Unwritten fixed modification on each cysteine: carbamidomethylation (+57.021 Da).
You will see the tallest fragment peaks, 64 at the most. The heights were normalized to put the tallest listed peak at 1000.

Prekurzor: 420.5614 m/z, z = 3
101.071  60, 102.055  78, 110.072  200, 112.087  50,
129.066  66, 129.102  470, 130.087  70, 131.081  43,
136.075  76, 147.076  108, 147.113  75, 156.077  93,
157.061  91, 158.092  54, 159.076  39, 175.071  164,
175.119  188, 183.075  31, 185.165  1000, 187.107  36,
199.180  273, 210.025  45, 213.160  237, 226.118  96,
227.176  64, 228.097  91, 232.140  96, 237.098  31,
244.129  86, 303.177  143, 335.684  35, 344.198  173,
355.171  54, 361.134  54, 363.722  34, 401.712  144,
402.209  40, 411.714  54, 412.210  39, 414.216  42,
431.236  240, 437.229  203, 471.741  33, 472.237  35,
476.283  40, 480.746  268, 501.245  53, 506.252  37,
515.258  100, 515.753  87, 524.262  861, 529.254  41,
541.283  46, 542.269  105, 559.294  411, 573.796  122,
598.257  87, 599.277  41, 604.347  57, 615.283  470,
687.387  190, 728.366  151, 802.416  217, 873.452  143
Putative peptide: LVSSADKQQAGR (confidence 99%)
Mods: none
Formula: C51H90N18O19
Error: -0.5 ppm
Matched intensity: 66%
Assignments: 101.07 is Imm-Q; 112.09 is Imm-R-NH3; 129.07 is AG internal; 131.08 is SA-CO internal; 147.08 is SS-CO internal; 157.06 is SS-H2O internal; 158.09 is y1-NH3; 159.08 is SA internal; 175.07 is SS internal; 175.12 is y1; 185.17 is a2; 187.11 is VS internal; 213.16 is b2; 232.14 is y2; 244.13 is DK internal; 303.18 is y3; 335.68 is y6-NH3(2+); 344.20 is y6(2+); 361.13 is SSAD internal; 401.71 is y7(2+); 431.24 is y4; 437.23 is y8(2+); 471.74 is y9-H2O(2+); 472.24 is y9-NH3(2+); 480.75 is y9(2+); 515.26 is y10-H2O(2+); 515.75 is y10-NH3(2+); 524.26 is y10(2+); 542.27 is y5-NH3; 559.29 is y5; 573.80 is y11(2+); 687.39 is y6; 802.42 is y7; 873.45 is y8

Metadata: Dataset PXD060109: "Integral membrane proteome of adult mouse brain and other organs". Biological source: Mus musculus. Sample details: genotype: wild type; material: lung; extract: integral membrane fraction (carbonate-extracted); time: adult. The proteins had been digested by trypsin.